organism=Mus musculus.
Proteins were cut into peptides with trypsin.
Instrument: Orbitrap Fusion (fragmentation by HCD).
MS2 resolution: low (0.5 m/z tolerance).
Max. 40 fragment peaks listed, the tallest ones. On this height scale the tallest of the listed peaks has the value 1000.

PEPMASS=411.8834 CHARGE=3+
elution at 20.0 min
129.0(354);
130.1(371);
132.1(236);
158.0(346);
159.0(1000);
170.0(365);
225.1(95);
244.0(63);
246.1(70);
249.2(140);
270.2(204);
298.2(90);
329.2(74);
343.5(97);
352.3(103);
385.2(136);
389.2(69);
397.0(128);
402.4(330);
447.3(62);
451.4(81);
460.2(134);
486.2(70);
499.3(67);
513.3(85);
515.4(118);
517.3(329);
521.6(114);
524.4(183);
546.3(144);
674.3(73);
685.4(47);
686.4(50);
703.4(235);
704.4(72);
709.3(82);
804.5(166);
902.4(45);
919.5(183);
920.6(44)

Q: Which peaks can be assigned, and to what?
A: 246.1 (y2 +VK), 402.4 (y3 +R), 517.3 (y4 +D), 703.4 (y5 +W), 352.3 (y5^2+), 804.5 (y6 +T), 919.5 (y7 +D), 460.2 (y7^2+), 524.4 (y8^2+ +K), 158.0 (b2^2+ +WK), 129.0 (y1-H2O), 130.1 (y1-NH3), 385.2 (y3-NH3), 499.3 (y4-H2O), 685.4 (y5-H2O), 686.4 (y5-NH3), 902.4 (y7-NH3), 451.4 (y7-H2O^2+), 515.4 (y8-H2O^2+), 298.2 (b2-NH3), 513.3 (b4-H2O), 159.0 (imm. W), 704.4 (y5 isotope), 920.6 (y7 isotope)

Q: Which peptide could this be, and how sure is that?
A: WKDTWDRVK (confidence 99%)

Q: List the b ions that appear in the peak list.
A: b2.